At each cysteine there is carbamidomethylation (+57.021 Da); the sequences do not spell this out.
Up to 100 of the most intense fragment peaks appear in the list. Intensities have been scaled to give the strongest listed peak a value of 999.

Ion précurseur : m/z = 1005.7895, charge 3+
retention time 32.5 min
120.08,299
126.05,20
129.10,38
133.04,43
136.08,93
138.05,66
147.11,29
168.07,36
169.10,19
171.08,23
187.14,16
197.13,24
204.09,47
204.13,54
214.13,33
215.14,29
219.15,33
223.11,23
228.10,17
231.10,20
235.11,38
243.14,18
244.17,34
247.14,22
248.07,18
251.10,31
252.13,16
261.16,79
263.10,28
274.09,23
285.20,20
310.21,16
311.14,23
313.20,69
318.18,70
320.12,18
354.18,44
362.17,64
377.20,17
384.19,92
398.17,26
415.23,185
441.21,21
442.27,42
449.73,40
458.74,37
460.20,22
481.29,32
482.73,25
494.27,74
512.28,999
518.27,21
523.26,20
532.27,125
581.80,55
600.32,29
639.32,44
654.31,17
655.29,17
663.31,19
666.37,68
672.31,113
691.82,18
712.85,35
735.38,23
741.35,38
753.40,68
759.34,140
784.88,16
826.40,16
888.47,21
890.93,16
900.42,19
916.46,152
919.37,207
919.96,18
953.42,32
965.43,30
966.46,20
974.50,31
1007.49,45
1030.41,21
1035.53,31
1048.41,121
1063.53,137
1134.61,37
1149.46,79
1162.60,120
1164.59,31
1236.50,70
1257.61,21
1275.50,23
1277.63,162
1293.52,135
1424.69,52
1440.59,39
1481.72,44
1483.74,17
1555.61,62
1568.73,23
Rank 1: [Carbamyl]-VRGRVPAGQSYFVDFGSTECSCPPGGGK, high
Explained intensity: 60%
Bonds covered: 15 of 27
Protein match: Fibulin-2 (FBLN2, P98095)
Protein's organism: Homo sapiens
Observed mass: 3014.347 Da
Peaks accounted for:
147.11: y1
204.13: y2
261.16: y3
318.18: y4
415.23: y5
512.28: y6
672.31: y7
759.34: y8
919.37: y9
460.20: y9++
1048.41: y10
1149.46: y11
1236.50: y12
1293.52: y13
1440.59: y14
1555.61: y15
129.10: y1-H2O
243.14: y3-H2O
655.29: y7-NH3
1030.41: y10-H2O
1275.50: y13-H2O
169.10: int PA
197.13: int VP
214.13: int RG
219.15: int FV-CO
223.11: int SY-CO
231.10: int TE
235.11: int DF-CO
247.14: int FV
248.07: int CS
251.10: int SY
252.13: int PPG
263.10: int DF
311.14: int YF
313.20: int GRV
320.12: int DFG
354.18: int PAGQ
362.17: int FVD
398.17: int SYF
441.21: int PAGQS
120.08: F immonium
133.04: C(cam) immonium
136.08: Y immonium

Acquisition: The sample was taken from Homo sapiens. The sample: material: urine; clinical group: healthy; extract: protein fraction (ultrafiltration retentate, digested); fraction: fraction 6; method: LC-MS/MS, Q Exactive. MS/MS fragmentation: HCD.